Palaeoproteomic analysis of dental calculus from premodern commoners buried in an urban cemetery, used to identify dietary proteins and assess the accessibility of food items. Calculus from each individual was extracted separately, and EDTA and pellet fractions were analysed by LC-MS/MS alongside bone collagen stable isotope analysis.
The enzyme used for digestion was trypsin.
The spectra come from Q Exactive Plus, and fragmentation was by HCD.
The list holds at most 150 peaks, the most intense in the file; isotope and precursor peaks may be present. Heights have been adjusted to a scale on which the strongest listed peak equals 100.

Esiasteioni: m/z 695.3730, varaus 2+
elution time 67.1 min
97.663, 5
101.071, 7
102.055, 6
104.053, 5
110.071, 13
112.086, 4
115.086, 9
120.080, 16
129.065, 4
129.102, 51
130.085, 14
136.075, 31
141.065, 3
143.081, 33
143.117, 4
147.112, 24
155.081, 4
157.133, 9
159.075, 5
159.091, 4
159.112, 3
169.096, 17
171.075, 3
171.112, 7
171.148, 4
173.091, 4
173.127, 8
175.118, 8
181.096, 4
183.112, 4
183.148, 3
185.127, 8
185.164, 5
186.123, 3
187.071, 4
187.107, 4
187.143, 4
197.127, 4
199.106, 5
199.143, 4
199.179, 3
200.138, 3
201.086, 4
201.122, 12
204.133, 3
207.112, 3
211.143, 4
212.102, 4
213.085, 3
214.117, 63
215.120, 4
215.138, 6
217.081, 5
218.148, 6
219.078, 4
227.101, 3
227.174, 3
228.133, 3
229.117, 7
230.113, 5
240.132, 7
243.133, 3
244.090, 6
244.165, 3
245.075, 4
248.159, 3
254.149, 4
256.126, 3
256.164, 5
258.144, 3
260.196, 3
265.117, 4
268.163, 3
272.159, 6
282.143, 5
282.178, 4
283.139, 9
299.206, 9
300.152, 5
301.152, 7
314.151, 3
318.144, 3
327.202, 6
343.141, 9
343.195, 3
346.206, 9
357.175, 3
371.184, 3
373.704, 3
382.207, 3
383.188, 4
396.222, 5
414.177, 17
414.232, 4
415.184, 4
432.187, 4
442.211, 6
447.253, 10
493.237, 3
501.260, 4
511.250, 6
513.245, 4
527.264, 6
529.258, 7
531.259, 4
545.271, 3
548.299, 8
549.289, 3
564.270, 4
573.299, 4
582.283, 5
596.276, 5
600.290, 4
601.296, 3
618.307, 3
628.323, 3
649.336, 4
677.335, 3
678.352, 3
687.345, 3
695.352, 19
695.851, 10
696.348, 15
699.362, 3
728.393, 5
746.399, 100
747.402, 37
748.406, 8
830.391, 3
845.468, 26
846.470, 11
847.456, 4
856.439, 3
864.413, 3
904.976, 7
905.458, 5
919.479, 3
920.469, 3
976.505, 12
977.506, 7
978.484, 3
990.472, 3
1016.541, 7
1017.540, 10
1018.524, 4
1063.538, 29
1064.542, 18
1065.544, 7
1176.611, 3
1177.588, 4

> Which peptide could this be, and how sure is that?
AAALSMVPTTTGAAK, probability 99%

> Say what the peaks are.
  147.112 y1
  218.148 y2
  346.206 y4
  447.253 y5
  548.299 y6
  746.399 y8
  373.704 y8 2+
  845.468 y9
  976.505 y10
  1063.538 y11
  1176.611 y12
  143.081 b2
  214.117 b3
  327.202 b4
  414.232 b5
  545.271 b6
  129.102 y1-H2O
  130.085 y1-NH3
  200.138 y2-H2O
  201.122 y2-NH3
  272.159 y3-NH3
  728.393 y8-H2O
  396.222 b5-H2O
  527.264 b6-H2O
  115.086 a2
  186.123 a3
  299.206 a4
  101.071 int. GA-CO
  129.065 int. GA
  141.065 int. TG-H2O
  157.133 int. AL-CO
  159.075 int. TG
  171.112 int. PT-CO
  181.096 int. PT-H2O
  185.127 int. AL
  197.127 int. VP
  199.106 int. PT
  212.102 int. TGA-H2O
  219.078 int. SM
  230.113 int. TGA
  256.164 int. AAL
  282.143 int. PTT-H2O
  300.152 int. PTT
  318.144 int. SMV
  343.195 int. AALS
  529.258 int. PTTTGA
  104.053 imm M
  215.120 b3 13C
  747.402 y8 13C
  748.406 y8 13C2
  846.470 y9 13C
  977.506 y10 13C
  1064.542 y11 13C
  1065.544 y11 13C2

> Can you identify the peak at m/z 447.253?
The ion y5 gives the peak at m/z 447.253; it corresponds to the last 5 residues (TGAAK), charge 1+.

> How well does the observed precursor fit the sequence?
The theoretical value, m/z 695.3740, yields a relative error of -1.4 ppm.

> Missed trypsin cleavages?
No site was missed.